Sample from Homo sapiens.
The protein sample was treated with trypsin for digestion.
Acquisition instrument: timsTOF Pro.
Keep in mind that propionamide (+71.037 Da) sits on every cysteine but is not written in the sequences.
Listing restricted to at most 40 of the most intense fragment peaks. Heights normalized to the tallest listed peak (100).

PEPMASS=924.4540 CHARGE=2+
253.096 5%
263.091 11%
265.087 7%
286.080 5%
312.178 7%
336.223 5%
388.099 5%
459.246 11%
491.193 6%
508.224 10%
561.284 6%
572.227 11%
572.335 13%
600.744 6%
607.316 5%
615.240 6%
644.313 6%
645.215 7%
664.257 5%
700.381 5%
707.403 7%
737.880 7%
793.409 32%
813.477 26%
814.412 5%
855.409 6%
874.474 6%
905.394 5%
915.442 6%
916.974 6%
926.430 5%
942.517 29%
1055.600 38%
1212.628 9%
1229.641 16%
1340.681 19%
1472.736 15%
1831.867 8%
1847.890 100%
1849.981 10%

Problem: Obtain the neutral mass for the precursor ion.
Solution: The value is 1846.893 Da, the product of (m/z − 1.00728) and 2.

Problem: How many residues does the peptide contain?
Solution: 14 residues long.

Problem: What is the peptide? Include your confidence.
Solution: MMLDQCLELQLFHR
ID confidence: 99%
Close rivals: none in contention

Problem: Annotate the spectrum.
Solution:
precursor: 1847.890
y8: 1055.600
y12^2: 793.409
y7: 942.517
y6: 813.477
y10-NH3: 1340.681
y9: 1229.641
y11: 1472.736
y4: 572.335
b2: 263.091
y3: 459.246
y9-NH3: 1212.628
y2: 312.178
b4: 491.193
precursor-H2O^2: 915.442
y5: 700.381

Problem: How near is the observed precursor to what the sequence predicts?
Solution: Calculated m/z: 924.4519; error: +2.3 ppm.

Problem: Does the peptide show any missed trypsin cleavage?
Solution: Zero.